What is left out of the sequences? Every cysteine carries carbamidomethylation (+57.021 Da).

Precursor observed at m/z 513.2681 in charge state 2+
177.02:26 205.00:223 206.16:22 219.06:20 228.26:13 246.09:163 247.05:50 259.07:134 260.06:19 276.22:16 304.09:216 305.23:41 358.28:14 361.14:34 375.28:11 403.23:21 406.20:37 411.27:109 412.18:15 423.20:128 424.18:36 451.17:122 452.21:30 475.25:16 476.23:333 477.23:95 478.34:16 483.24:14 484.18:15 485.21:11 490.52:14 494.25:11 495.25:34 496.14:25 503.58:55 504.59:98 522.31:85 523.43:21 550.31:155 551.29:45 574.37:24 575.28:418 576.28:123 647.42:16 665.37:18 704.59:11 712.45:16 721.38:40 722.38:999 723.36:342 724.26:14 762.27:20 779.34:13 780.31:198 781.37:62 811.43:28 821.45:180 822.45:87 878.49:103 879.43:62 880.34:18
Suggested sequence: FGVFVN[Deamidated]DVK, probability 98%
PTMs: deamidation on N6; Calculated monoisotopic mass: 1024.5229 Da; Error: -1.3 ppm; Explained intensity: 84%; Cleavages seen: 8 of 8; Organism: Thermaerobacillus caldiproteolyticus; Stretches of unproven order: none
Peak identities:
y6 722.38
y5 575.28
y6 isotope 723.36
y4 476.23
b2 205.00
b3 304.09
b7 780.31
y7 821.45
y2 246.09
b5 550.31
a4 423.20
y5 isotope 576.28
b4 451.17
y7++ 411.27
y8 878.49
p-H2O++ 504.59
y4 isotope 477.23
y7 isotope 822.45
a5 522.31
b8 879.43
b7 isotope 781.37
b5 isotope 551.29
y3 361.14
b4 isotope 452.21
a2 177.02
b7-H2O 762.27
b8 isotope 880.34

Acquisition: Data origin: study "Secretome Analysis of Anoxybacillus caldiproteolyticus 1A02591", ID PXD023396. The sample comes from Thermaerobacillus caldiproteolyticus. Sample details: strain: 1A02591; material: culture supernatant (secretome); medium: casein medium (0.3% casein, 0.2% yeast extract, artificial seawater, pH 7.5); time: 12 h growth at 55°C; extract: TCA/acetone precipitated proteins, trypsin digest; genome: JAEILW000000000. Protease used: trypsin. Instrument used: LTQ Orbitrap Elite. Fragmentation used: CID. MS2 resolution: low (0.5 m/z tolerance).